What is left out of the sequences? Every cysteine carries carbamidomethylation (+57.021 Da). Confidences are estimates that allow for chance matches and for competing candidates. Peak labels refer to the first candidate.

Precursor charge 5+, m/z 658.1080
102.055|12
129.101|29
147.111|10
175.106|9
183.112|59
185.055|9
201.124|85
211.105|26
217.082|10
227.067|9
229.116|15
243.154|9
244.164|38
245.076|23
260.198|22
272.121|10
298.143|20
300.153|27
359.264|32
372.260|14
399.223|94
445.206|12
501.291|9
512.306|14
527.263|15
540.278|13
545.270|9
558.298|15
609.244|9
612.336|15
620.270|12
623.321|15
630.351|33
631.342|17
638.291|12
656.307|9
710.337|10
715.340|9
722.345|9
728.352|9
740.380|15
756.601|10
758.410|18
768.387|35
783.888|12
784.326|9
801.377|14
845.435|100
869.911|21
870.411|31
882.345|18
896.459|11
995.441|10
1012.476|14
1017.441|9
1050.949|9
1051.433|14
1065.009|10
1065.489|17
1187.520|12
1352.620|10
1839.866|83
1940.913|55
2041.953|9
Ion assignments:
147.111	y1
244.164	y2
372.260	y3
630.351	y5
758.410	y6
845.435	y7
740.380	y12^2+
783.888	y13^2+
869.911	y15^2+
1839.866	y16
1940.913	y17
2041.953	y18
1065.009	y19^2+
710.337	y19^3+
229.116	b2
129.101	y1-H2O
612.336	y5-H2O
211.105	b2-H2O
298.143	b3-H2O
768.387	b7-H2O
896.459	b8-H2O
1012.476	b9-NH3
102.055	a1
201.124	a2
217.082	internal ES
227.067	internal DE-H2O
245.076	internal DE
445.206	internal SDNK
870.411	y15^2+ 13C
Candidate: EVSDNKIQDESTTTGDSKYDDISQEEKPK - confident, 99%
Modifications: none
Formula: C135H216N36O59
Cleavages seen: 14 of 28
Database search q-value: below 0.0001
Residues whose order the peaks leave open: E1-V2, S3-E10, G15-D16, K18-I22

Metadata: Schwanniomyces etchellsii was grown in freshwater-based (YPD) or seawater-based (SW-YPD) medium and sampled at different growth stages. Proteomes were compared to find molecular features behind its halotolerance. Sample details: organism: Schwanniomyces etchellsii; strain: CECT 11406; material: yeast cells. The proteins underwent trypsin digestion. These spectra were measured on TripleTOF 6600+.